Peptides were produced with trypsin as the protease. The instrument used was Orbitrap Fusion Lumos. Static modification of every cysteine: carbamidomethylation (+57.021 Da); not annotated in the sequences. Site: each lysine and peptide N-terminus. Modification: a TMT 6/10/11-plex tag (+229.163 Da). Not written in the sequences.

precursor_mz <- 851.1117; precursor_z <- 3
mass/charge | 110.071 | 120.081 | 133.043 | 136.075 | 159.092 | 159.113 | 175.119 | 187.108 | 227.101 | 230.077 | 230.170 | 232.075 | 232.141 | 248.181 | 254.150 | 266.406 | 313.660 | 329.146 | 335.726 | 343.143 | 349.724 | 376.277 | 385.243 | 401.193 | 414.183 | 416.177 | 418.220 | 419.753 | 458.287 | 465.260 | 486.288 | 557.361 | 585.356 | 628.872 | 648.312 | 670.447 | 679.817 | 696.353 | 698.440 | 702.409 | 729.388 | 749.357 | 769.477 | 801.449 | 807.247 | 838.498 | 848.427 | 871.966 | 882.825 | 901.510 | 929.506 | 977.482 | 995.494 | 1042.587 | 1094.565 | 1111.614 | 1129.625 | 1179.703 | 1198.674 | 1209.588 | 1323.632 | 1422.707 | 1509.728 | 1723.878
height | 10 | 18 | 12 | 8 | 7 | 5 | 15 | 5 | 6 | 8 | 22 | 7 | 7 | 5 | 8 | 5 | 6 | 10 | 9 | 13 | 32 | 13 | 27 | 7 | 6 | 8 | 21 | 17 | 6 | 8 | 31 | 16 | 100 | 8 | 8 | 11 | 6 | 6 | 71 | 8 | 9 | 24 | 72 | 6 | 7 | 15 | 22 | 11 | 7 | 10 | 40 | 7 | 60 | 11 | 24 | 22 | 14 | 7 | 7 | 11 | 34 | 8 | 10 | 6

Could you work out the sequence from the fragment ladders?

Precursor m/z = 851.1117, charge = 3+, neutral mass = 2550.313 Da.

y series, reading in from the C-terminus, initial value water plus a proton (19.018):
y1 175.119: +156.101 = R
y2 232.141: +57.022 = G
y3 418.220: +186.079 = W
y5 648.312: +230.092 = a gap that fits E + T, or M + V (order open)
y6 749.357: +101.045 = T
y7 848.427: +99.070 = V
y8 995.494: +147.067 = F
y9 1094.565: +99.071 = V
y10 1209.588: +115.023 = D
y11 1323.632: +114.044 = N
y12 1422.707: +99.075 = V
y13 1509.728: +87.021 = S
Between the last y ion and the whole peptide (MH+): 1041.59 = a gap (residues unknown)

From the N-terminus, the b series, with one proton (1.007) as its origin:
b 486.288: +485.281 = maybe Q + Q, after taking off the terminal +229.16
b 585.356: +99.068 = V
b 698.440: +113.084 = L/I
b 769.477: +71.037 = A
b 929.506: +160.029 = C(+57.02)
b 1042.587: +113.081 = L/I
b 1129.625: +87.038 = S

Combined: [gap 485.281]VLACLSVNDVFVT[gap 230.092]WGR. These steps give only the mass of each gap. Leu and Ile weigh the same, so both are written L.

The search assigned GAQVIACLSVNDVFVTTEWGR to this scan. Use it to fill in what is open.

485.281: [TMT6plex]-GAQ, 485.280 by calculation
230.092: TE, 230.090 by calculation
Peptide mass: 2550.310 Da (calculated).

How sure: 99%
Explained peaks: 120.081 is F immonium | 133.043 is C(cam) immonium | 159.092 is W immonium | 159.113 is internal SV-CO | 175.119 is y1 | 187.108 is internal SV | 230.077 is internal ND | 230.170 is whole tag | 232.075 is internal AC | 232.141 is y2 | 329.146 is internal VND | 401.193 is y3-NH3 | 416.177 is internal SVND | 418.220 is y3 | 486.288 is b3 | 557.361 is a4 | 585.356 is b4 | 648.312 is y5 | 670.447 is a5 | 698.440 is b5 | 749.357 is y6 | 769.477 is b6 | 848.427 is y7 | 901.510 is a7 | 929.506 is b7 | 977.482 is y8-H2O | 995.494 is y8 | 1042.587 is b8 | 1094.565 is y9 | 1111.614 is b9-H2O | 1129.625 is b9 | 1209.588 is y10 | 1323.632 is y11 | 1422.707 is y12 | 1509.728 is y13